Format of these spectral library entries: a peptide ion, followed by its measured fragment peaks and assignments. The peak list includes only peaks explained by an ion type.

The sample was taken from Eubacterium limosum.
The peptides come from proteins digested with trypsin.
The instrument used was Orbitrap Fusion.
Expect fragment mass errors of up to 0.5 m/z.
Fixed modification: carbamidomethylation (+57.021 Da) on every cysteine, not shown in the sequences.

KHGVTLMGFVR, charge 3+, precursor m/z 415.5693
(274.26 11)[y2] (305.09 31)[y5^2+ or b3-H2O] (309.82 40)[b6-H2O^2+] (384.24 91)[b7^2+]
(478.26 100)[y4] (479.42 22)[y4 13C] (609.30 39)[y5] (610.43 13)[y5 13C]
(636.39 22)[b6]
Reliability: near certain, 99%